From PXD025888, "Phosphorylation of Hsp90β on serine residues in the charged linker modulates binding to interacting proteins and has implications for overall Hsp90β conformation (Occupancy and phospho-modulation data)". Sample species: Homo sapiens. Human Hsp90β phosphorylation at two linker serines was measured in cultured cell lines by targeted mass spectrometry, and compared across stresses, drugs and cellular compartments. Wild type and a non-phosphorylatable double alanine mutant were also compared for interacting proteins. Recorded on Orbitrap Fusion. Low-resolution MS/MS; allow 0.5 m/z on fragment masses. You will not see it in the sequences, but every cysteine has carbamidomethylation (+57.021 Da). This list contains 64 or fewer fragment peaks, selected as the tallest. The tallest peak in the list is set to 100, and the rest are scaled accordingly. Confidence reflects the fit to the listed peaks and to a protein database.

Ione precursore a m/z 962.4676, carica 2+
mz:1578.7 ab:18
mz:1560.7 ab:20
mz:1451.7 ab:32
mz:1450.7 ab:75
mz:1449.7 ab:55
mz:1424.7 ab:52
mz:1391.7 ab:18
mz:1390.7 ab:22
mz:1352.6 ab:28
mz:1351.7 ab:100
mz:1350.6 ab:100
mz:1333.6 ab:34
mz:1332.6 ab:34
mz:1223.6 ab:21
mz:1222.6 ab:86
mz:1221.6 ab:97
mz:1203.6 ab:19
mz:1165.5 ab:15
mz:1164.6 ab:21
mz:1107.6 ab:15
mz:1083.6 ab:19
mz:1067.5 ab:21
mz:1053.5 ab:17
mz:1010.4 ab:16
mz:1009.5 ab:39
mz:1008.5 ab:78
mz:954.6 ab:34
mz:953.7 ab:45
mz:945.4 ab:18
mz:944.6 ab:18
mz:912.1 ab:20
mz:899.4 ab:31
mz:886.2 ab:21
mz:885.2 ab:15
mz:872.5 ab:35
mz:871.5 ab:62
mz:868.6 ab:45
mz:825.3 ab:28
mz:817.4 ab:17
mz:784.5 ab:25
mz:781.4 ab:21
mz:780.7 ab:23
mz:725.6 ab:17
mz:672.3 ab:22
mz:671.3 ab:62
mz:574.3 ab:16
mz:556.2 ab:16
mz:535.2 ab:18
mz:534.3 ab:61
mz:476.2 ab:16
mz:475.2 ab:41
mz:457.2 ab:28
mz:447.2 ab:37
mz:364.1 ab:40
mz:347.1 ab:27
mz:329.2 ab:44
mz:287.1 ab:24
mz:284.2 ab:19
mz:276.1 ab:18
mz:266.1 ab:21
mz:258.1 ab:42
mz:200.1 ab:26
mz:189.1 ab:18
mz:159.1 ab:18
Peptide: TSSAQVEGGVHSLHSYEK(+8) (confidence 0.99)
Modifications: a heavy SILAC label on K18
Chemical formula: C75[13C]6H126N22[15N]2O30
Error: -0.4 ppm
Matched intensity: 70%
Source protein: Inosine-5'-monophosphate dehydrogenase 2 (IMPDH2, P12268)
Organism: Homo sapiens
Measured neutral mass: 1922.921 Da
Residues the ladder does not order: E17-K18
Labelled peaks:
mz:1578.7 ab:18 [n/a]
mz:1560.7 ab:20 [y14-NH3]
mz:1451.7 ab:32 [n/a]
mz:1450.7 ab:75 [n/a]
mz:1449.7 ab:55 [y13]
mz:1424.7 ab:52 [n/a]
mz:1391.7 ab:18 [b14+i]
mz:1390.7 ab:22 [b14]
mz:1352.6 ab:28 [n/a]
mz:1351.7 ab:100 [y12+i]
mz:1350.6 ab:100 [y12]
mz:1333.6 ab:34 [n/a]
mz:1332.6 ab:34 [n/a]
mz:1223.6 ab:21 [n/a]
mz:1222.6 ab:86 [y11+i]
mz:1221.6 ab:97 [y11]
mz:1203.6 ab:19 [y11-H2O]
mz:1165.5 ab:15 [y10+i]
mz:1164.6 ab:21 [y10]
mz:1107.6 ab:15 [y9]
mz:1083.6 ab:19 [n/a]
mz:1067.5 ab:21 [n/a]
mz:1053.5 ab:17 [b11]
mz:1010.4 ab:16 [n/a]
mz:1009.5 ab:39 [y8+i]
mz:1008.5 ab:78 [y8]
mz:954.6 ab:34 [n/a]
mz:953.7 ab:45 [prec-H2O(2+)]
mz:945.4 ab:18 [n/a]
mz:944.6 ab:18 [n/a]
mz:912.1 ab:20 [y17(2+)]
mz:899.4 ab:31 [b10-NH3]
mz:886.2 ab:21 [n/a]
mz:885.2 ab:15 [n/a]
mz:872.5 ab:35 [y7+i]
mz:871.5 ab:62 [y7]
mz:868.6 ab:45 [y16(2+)]
mz:825.3 ab:28 [n/a]
mz:817.4 ab:17 [b9]
mz:784.5 ab:25 [y6]
mz:781.4 ab:21 [n/a]
mz:780.7 ab:23 [n/a]
mz:725.6 ab:17 [y13(2+)]
mz:672.3 ab:22 [y5+i]
mz:671.3 ab:62 [y5]
mz:574.3 ab:16 [b6]
mz:556.2 ab:16 [b6-H2O]
mz:535.2 ab:18 [y4+i]
mz:534.3 ab:61 [y4]
mz:476.2 ab:16 [b5+i]
mz:475.2 ab:41 [b5]
mz:457.2 ab:28 [b5-H2O]
mz:447.2 ab:37 [y3]
mz:364.1 ab:40 [n/a]
mz:347.1 ab:27 [b4]
mz:329.2 ab:44 [b4-H2O]
mz:287.1 ab:24 [n/a]
mz:284.2 ab:19 [y2]
mz:276.1 ab:18 [b3]
mz:266.1 ab:21 [y2-H2O]
mz:258.1 ab:42 [b3-H2O]
mz:200.1 ab:26 [n/a]
mz:189.1 ab:18 [b2]
mz:159.1 ab:18 [n/a]